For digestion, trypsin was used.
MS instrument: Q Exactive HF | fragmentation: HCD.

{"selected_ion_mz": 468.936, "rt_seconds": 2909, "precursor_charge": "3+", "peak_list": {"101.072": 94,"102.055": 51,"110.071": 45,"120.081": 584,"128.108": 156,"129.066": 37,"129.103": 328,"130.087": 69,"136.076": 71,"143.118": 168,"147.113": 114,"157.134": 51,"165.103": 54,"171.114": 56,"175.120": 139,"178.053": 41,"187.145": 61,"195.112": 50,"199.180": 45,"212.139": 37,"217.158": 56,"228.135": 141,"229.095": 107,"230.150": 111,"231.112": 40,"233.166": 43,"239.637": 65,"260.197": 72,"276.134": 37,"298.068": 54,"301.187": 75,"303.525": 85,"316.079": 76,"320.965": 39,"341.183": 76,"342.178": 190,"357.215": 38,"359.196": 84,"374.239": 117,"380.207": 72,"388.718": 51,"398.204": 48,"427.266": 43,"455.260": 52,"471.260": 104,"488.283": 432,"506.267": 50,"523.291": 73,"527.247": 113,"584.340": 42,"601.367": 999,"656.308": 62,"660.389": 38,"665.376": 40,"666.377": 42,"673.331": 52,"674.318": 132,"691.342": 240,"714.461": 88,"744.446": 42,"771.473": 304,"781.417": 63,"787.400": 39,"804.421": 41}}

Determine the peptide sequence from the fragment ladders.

Precursor (3+) at m/z 468.936: neutral mass 1403.786 Da.

y series, C-terminal end first, starting from the mass of water plus a proton (19.018):
y1 147.113: +128.095 = K
y2 260.197: +113.084 = L/I
y3 374.239: +114.042 = N
y4 488.283: +114.044 = N
y5 601.367: +113.084 = L/I
y7 771.473: +170.106 = a gap (could be A + V, or G + L/I, in either order)
From: last y ion; to: whole peptide (MH+); difference: 633.32 = residues left unassigned

b series read N-terminus first; origin at a proton (1.007):
b2 230.150: +229.143 = a gap (could be K + T, in either order)
b3 359.196: +129.046 = E
b4 506.267: +147.071 = F
b6 691.342: +185.075 = a gap (could be A + N, or G + Q, in either order)
b7 804.421: +113.079 = L/I

Joining the ladders at b 506.267 and y 771.473: 128.06 = Q
Joining the ladders at b 691.342 and y 771.473: 57.01 = G

Result: (229.143 Da)EFQGLLNNLK, incomplete where a mass is shown. L stands for leucine or isoleucine, which have the same mass.

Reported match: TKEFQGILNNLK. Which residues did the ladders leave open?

The gap of 229.143 is TK, calculated 229.143.
Total: 1403.777 Da calculated, 1403.786 Da from the precursor.

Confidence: 99%
Peak identities: [(147.113, "y(1)"), (260.197, "y(2)"), (374.239, "y(3)"), (488.283, "y(4)"), (601.367, "y(5)"), (301.187, "y(5)(2+)"), (771.473, "y(7)"), (230.150, "b(2)"), (359.196, "b(3)"), (506.267, "b(4)"), (691.342, "b(6)"), (804.421, "b(7)"), (129.103, "y(1)-18"), (130.087, "y(1)-17"), (357.215, "y(3)-17"), (471.260, "y(4)-17"), (584.340, "y(5)-17"), (212.139, "b(2)-18"), (341.183, "b(3)-18"), (673.331, "b(6)-18"), (674.318, "b(6)-17"), (787.400, "b(7)-17"), (143.118, "GI-28 internal"), (171.114, "GI internal"), (228.135, "LN internal"), (229.095, "NN internal"), (276.134, "FQ internal"), (342.178, "LNN internal"), (455.260, "ILNN internal"), (101.072, "Imm-Q"), (102.055, "Imm-E"), (120.081, "Imm-F")]